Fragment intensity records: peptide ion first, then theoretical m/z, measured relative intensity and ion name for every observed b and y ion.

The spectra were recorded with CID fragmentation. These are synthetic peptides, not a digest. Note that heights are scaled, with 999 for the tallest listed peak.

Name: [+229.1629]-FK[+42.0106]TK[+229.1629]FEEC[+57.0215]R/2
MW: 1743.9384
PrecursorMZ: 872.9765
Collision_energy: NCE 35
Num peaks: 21
335.15 999 y2
370.66 20 y5(2+)
377.24 300 b1
464.19 440 y3
503.33 130 b4(2+)
547.34 320 b2
549.28 40 y6(2+)
593.23 90 y4
599.81 130 y7(2+)
641.38 390 b6(2+)
648.39 150 b3
740.30 260 y5
785.92 889 b8(2+)
1005.65 250 b4
1097.56 100 y6
1152.72 130 b5
1198.61 300 y7
1281.76 340 b6
1368.71 130 y8
1410.80 400 b7
1570.83 170 b8

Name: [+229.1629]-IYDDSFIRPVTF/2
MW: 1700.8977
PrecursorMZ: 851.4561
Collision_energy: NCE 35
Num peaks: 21
267.13 20 y2
343.25 140 b1
463.26 50 y4
506.32 90 b2
619.36 110 y5
620.33 350 b8(2+)
621.34 719 b3
668.86 10 b9(2+)
718.39 100 b10(2+)
732.44 60 y6
736.37 899 b4
768.92 170 b11(2+)
823.40 80 b5
879.51 50 y7
966.54 999 y8
970.47 200 b6
1081.57 679 y9
1083.56 160 b7
1196.59 120 y10
1239.66 60 b8
1359.66 360 y11

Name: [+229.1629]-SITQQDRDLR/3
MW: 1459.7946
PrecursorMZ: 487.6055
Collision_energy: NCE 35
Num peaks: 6
175.12 10 y1
280.17 10 y4(2+)
288.20 290 y2
587.31 999 b8(2+)
643.85 10 b9(2+)
902.48 10 b6

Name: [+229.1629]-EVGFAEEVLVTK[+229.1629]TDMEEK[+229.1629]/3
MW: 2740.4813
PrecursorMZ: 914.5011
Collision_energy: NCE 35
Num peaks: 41
317.68 20 y3(2+)
359.21 190 b1
376.28 270 y1
458.28 110 b2
491.24 20 y6(2+)
505.32 160 y2
515.30 140 b3
634.36 160 y3
662.37 190 b4
669.87 140 y7(2+)
720.39 270 y8(2+)
733.41 190 b5
765.40 529 y4
769.93 270 y9(2+)
826.47 190 y10(2+)
862.45 340 b6
876.00 190 y11(2+)
880.43 270 y5
931.54 130 b13(2+)
940.53 210 y12(2+)
981.48 250 y6
989.05 999 b14(2+)
991.49 300 b7
1005.05 150 y13(2+)
1040.57 230 y14(2+)
1054.57 110 b15(2+)
1090.56 280 b8
1114.10 80 y15(2+)
1119.09 130 b16(2+)
1142.61 350 y16(2+)
1183.61 300 b17(2+)
1192.15 440 y17(2+)
1203.65 180 b9
1302.71 120 b10
1338.73 90 y7
1403.76 30 b11
1439.78 160 y8
1538.85 70 y9
1651.93 20 y10
1880.05 10 y12
1977.09 10 b14

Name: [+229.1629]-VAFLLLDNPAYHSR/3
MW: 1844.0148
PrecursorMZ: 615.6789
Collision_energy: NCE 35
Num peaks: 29
200.11 10 y3(2+)
262.15 90 y2
281.64 20 y4(2+)
317.16 30 y5(2+)
329.24 20 b1
365.69 509 y6(2+)
399.21 250 y3
400.28 90 b2
422.71 519 y7(2+)
480.22 150 y8(2+)
536.76 90 y9(2+)
547.34 250 b3
562.27 480 y4
593.30 90 y10(2+)
633.31 360 y5
649.85 20 y11(2+)
660.43 869 b4
730.36 759 y6
758.90 20 y13(2+)
773.51 999 b5
792.44 110 b12(2+)
835.96 40 b13(2+)
844.41 270 y7
886.60 160 b6
959.43 290 y8
1001.62 390 b7
1072.52 80 y9
1115.67 150 b8
1446.82 10 b11